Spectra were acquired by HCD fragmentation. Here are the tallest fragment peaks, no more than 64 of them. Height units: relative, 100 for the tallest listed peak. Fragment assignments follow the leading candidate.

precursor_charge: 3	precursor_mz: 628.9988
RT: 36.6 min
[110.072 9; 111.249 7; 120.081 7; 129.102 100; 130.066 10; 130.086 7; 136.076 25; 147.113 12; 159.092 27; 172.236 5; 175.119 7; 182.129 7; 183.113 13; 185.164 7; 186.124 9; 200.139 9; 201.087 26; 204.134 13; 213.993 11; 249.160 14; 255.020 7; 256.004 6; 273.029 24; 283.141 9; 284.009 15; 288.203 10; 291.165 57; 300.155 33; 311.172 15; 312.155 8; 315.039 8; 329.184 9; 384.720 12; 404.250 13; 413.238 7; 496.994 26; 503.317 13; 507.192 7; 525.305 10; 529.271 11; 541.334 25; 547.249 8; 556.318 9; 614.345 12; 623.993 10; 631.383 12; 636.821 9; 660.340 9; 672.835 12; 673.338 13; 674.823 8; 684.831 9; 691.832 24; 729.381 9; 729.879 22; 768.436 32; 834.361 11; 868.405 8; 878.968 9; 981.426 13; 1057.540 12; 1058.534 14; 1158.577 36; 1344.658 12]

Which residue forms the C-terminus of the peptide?
Lysine, i.e. K.

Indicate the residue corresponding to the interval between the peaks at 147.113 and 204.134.
It works out to 57.021, which fits glycine (G) (residue mass 57.021).

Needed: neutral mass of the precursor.
(m/z − 1.00728) × 3 = 1883.975 Da.

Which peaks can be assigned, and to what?
y1 +K (147.113) | y2 +G (204.134) | y3 +S (291.165) | y4 +L (404.250) | y5 +V (503.317) | y6 +Q (631.383) | y7 +H (768.436) | y7²⁺ (384.720) | y10 +SSD (1057.540) | y10²⁺ (529.271) | y11 +T (1158.577) | y12 +W (1344.658) | y12²⁺ (672.835) | y13²⁺ +I (729.381) | b2 +KA (200.139) | b3 +E (329.184) | b5 +VI (541.334) | b12²⁺ (691.832) | y1-H2O (129.102) | y1-NH3 (130.086) | y2-H2O (186.124) | y6-NH3 (614.345) | b2-H2O (182.129) | b2-NH3 (183.113) | b3-H2O (311.172) | b3-NH3 (312.155) | internal AE (201.087) | internal AEV (300.155) | internal AEVI (413.238) | imm. H (110.072) | imm. W (159.092) | y12²⁺+i (673.338)

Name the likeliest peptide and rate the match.
- KAEVIWTSSDHQVLSGK | 99%

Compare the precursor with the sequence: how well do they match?
The error is +0.2 ppm relative to the theoretical m/z of 628.9987.

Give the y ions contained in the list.
y1, y2, y3, y4, y5, y6, y7, y10, y11, y12 and y13.

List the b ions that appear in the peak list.
b2, b3, b5 and b12.

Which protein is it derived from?
Programmed cell death 1 ligand 1 (CD274, Q9NZQ7), residues 162 to 178.